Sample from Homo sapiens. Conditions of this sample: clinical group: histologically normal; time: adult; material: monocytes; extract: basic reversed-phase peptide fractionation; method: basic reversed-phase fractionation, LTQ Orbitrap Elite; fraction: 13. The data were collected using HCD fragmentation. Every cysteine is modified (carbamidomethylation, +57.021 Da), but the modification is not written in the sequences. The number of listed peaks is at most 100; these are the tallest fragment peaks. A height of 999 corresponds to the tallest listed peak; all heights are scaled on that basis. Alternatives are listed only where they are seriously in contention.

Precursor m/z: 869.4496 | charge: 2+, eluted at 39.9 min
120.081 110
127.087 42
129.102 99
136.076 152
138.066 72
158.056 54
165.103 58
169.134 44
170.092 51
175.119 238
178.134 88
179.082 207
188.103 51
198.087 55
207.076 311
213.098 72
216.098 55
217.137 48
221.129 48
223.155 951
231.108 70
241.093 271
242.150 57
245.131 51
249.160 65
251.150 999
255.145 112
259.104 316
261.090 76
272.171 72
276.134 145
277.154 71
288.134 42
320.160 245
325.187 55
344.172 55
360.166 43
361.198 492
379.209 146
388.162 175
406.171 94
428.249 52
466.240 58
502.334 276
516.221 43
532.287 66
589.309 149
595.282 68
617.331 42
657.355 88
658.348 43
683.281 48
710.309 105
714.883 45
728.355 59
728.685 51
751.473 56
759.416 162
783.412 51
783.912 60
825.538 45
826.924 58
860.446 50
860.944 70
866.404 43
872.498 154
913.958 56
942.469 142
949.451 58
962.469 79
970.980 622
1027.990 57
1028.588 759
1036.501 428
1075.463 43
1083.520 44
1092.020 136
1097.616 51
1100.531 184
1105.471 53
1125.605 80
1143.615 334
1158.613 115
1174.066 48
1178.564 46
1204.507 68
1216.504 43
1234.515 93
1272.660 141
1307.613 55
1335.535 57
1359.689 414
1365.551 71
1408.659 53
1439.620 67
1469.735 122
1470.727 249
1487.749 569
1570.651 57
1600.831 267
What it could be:
1. HLQSEN[Deamidated]GVLGLGPYPR | very high
Modified residues: deamidation on N6; Formula: C77H120N22O24; Calculated monoisotopic mass: 1736.8846 Da; Share of listed intensity explained: 54%; Protein match: Succinyl-CoA:3-ketoacid coenzyme A transferase 1, mitochondrial (OXCT1, P55809); Species: Homo sapiens; Order taken from the database: G7-V8, P13-Y14
Interpreted peaks:
| m/z | ion |
|---|---|
| 136.08 | Imm-Y |
| 175.12 | y1 |
| 188.10 | internal QS-CO |
| 198.09 | internal QS-H2O |
| 216.10 | internal QS |
| 223.16 | a2 |
| 242.15 | internal LQ |
| 251.15 | b2 |
| 255.15 | y2-NH3 |
| 272.17 | y2 |
| 325.19 | internal GLGP |
| 361.20 | b3-H2O |
| 379.21 | b3 |
| 466.24 | b4 |
| 532.29 | y4 |
| 589.31 | y5 |
| 595.28 | b5 |
| 710.31 | b6 |
| 759.42 | y7 |
| 860.45 | p-H2O^2+ |
| 860.94 | p-H2O^2+ M+1 |
| 866.40 | b8 |
| 872.50 | y8 |
| 1028.59 | y10 |
| 1036.50 | b10 |
| 1143.62 | y11 |
| 1272.66 | y12 |
| 1359.69 | y13 |
| 1469.74 | y14-H2O |
| 1470.73 | y14-NH3 |
| 1487.75 | y14 |
| 1600.83 | y15 |